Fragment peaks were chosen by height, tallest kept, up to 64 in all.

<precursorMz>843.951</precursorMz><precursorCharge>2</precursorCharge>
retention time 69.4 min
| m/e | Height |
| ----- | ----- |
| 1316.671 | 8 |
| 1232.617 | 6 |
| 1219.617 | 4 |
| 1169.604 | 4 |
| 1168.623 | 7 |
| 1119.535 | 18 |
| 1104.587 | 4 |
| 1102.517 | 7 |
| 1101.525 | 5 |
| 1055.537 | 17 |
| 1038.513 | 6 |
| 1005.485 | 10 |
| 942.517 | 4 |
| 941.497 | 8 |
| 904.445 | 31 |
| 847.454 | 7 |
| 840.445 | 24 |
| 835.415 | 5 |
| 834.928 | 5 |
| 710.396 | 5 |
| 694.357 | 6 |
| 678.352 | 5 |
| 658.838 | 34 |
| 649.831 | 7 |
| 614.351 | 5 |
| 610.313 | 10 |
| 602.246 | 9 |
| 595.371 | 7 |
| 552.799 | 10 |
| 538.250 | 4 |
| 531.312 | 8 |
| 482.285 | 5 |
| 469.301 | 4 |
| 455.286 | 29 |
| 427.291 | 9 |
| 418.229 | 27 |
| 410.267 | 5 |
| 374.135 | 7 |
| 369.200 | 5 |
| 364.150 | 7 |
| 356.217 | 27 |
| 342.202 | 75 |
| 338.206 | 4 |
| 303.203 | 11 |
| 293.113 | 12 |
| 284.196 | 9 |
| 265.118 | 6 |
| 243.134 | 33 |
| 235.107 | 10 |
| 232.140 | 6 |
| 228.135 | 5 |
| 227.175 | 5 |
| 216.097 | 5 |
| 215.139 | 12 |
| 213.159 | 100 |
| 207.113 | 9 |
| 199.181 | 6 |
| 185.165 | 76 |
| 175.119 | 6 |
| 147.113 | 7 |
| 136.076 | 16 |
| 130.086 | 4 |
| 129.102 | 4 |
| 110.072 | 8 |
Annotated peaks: y1+ +K 147.11, y3+ +GV 303.20, y4+ +N(+0.98) 418.23, y5+ +L 531.31, y6+ +M(+15.99) 678.35, y8+ +PE 904.45, y9+ +T 1005.49, y10+ +N 1119.54, y11+ +I 1232.62, b2+ +VL 213.16, b3+ +E 342.20, b4+ +L 455.29, y1-H2O+ 129.10, y1-NH3+ 130.09, y6-CH4SO+ 614.35, y8-CH4SO+ 840.45, y9-CH4SO+ 941.50, y10-CH4SO+ 1055.54, y10-H2O+ 1101.53, y10-NH3+ 1102.52, y11-CH4SO+ 1168.62, a2+ 185.17, a4+ 427.29, int. LI-CO 199.18, int. LE-CO 215.14, int. NT 216.10, int. LI 227.18, int. IN 228.14, int. LE 243.13, int. LEL-H2O 338.21, int. LEL 356.22, int. PEM(+15.99) 374.14, int. LELI 469.30, int. PEM(+15.99)LN(+0.98) 602.25
Candidate: VLELINTPEM(+15.99)LN(+0.98)GVK
How sure: confident, 98%
Close rivals: -
Modifications: oxidation on M10 and deamidation on N12
Intensity explained: 72%
Backbone bonds with an ion: 11 of 14
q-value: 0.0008
Measured neutral mass: 1685.887 Da
Order taken from the database: V1-L2, P8-E9, G13-V14

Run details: The protein sample was treated with trypsin for digestion. The instrument was Q Exactive HF, and the fragmentation method was HCD.